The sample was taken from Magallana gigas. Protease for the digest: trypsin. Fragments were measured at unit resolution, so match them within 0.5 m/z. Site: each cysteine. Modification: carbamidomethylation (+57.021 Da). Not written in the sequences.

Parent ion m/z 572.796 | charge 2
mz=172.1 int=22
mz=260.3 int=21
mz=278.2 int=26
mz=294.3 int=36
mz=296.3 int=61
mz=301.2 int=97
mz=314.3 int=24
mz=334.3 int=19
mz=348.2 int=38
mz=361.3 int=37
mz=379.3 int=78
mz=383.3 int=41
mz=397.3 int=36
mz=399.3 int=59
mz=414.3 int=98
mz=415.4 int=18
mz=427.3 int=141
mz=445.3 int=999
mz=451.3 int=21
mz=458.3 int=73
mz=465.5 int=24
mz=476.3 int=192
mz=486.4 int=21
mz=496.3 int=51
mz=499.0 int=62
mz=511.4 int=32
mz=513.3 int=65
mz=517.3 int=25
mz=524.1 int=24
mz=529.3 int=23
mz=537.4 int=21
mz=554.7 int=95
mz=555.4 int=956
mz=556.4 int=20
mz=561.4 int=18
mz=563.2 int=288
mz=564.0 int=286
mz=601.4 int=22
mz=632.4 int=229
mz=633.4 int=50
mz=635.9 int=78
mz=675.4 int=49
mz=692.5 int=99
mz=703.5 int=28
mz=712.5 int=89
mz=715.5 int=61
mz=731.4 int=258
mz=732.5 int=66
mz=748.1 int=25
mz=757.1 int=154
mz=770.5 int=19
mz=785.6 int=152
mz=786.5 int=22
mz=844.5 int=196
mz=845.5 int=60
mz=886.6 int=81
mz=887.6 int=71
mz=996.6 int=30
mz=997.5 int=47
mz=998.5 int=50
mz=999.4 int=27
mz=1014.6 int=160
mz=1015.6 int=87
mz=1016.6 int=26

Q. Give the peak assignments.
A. {"b2": 172.1, "b3": 301.2, "b4-NH3": 397.3, "b4": 414.3, "b4 M+1": 415.4, "b5-NH3": 496.3, "b5": 513.3, "y4": 517.3, "y5": 632.4, "y5 M+1": 633.4, "y6": 731.4, "y6 M+1": 732.5, "y7": 844.5, "y7 M+1": 845.5, "b9": 998.5, "b9 M+1": 999.4}

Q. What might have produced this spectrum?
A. NGELVDELQK (0.99)

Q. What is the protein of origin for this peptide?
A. Glutaredoxin-related protein 5, mitochondrial (A0A8W8HXS3), residues 122 to 131 (shared; other genes: 3).